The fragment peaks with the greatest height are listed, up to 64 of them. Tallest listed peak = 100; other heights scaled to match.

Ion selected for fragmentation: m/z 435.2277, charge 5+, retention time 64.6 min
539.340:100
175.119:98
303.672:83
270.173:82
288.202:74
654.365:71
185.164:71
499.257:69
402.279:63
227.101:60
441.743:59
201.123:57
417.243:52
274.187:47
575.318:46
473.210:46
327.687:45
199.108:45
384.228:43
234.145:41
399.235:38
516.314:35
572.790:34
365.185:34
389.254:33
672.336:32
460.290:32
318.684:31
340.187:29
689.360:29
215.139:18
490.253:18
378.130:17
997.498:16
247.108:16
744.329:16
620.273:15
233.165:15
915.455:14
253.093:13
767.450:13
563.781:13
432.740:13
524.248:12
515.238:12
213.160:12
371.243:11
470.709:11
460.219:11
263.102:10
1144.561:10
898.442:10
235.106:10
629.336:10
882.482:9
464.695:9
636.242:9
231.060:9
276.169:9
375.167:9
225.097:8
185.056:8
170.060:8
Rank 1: KFLADNPEIFDDIDHKVR
Certainty: 0.99
Modifications: none
Molecular formula: C98H150N26O30
Intensity explained: 63%
Cleavages seen: 15 of 17
From protein: Protein RecA (recA, P27624)
Location: 324-341
Precursor neutral mass: 2171.102 Da
Peak identities: 175.119 is y1; 199.108 is PE-CO internal; 225.097 is DH-CO internal; 227.101 is PE internal; 231.060 is DD internal; 235.106 is FD-CO internal; 253.093 is DH internal; 263.102 is FD internal; 270.173 is y4 2+; 274.187 is y2; 276.169 is b2; 318.684 is y5-H2O 2+; 327.687 is y5 2+; 340.187 is PEI internal; 371.243 is b3-H2O; 378.130 is FDD internal; 384.228 is y6 2+; 389.254 is b3; 402.279 is y3; 432.740 is y7-H2O 2+; 441.743 is y7 2+; 460.290 is b4; 490.253 is y8-H2O 2+; 499.257 is y8 2+; 539.340 is y4; 563.781 is y9-H2O 2+; 572.790 is y9 2+; 575.318 is b5; 629.336 is y10 2+; 654.365 is y5; 672.336 is b6-NH3; 689.360 is b6; 767.450 is y6; 882.482 is y7; 915.455 is b8; 997.498 is y8; 1144.561 is y9

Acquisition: Organism: Streptococcus mutans serotype C. The sample: material: cytoplasmic membrane; medium: Terleckyj defined medium; genotype: wild type. Proteolysis was carried out with trypsin. The mass spectrometer used for acquisition was Q Exactive HF.